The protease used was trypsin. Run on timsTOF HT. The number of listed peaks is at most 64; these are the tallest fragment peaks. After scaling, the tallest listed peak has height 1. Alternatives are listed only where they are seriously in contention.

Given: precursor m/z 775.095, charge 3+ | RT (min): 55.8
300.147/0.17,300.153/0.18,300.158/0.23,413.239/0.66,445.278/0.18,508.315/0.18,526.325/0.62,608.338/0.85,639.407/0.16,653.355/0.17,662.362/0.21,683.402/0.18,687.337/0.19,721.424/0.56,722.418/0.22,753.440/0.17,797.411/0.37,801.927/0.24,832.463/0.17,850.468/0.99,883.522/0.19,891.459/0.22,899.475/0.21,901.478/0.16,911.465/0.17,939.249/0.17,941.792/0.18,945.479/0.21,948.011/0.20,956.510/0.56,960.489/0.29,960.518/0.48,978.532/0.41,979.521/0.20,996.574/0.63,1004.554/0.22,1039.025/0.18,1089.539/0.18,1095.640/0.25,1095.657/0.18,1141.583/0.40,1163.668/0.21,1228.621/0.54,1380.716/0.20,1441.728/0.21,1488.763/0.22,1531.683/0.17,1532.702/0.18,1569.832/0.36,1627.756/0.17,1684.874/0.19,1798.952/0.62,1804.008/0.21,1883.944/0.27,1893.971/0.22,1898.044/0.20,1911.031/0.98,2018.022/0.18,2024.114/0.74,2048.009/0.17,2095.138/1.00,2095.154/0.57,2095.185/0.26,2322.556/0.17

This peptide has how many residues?
Its length is 20 residues.

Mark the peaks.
{"445.28": "y_4", "608.34": "y_5 +Y", "721.42": "y_6 +L", "850.47": "y_7 +E", "978.53": "y_8 +Q", "1141.58": "y_9 +Y", "1228.62": "y_10 +S", "1441.73": "y_12 +NV", "1569.83": "y_13 +K", "1684.87": "y_14 +D", "899.48": "y_15++ +I", "1911.03": "y_16 +L", "2024.11": "y_17 +L", "2095.14": "y_18 +A", "300.15": "b_3 +DLA", "413.24": "b_4 +L", "526.33": "b_5 +L", "639.41": "b_6 +I", "996.57": "b_9 +DKN", "1095.64": "b_10 +V", "801.93": "b_14++", "832.46": "y_7-H2O", "960.52": "y_8-H2O", "1893.97": "y_16-NH3", "508.32": "b_5-H2O"}

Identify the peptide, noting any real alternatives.
1. DLALLIDKNVSYQELYQVAK (0.99)

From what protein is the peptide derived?
Phenylalanine--tRNA ligase beta subunit (pheT, A0A3M7TGJ8), residues 714 to 733.

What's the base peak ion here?
m/z 2095.138 is labelled y_18, which refers to the last 18 residues (ALLIDKNVSYQELYQVAK), charge 1+.

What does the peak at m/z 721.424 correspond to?
At m/z 721.424 the ion is y_6, which denotes the last 6 residues (LYQVAK), charge 1+.

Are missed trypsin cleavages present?
Cleavage did not occur after K8; the total is 1.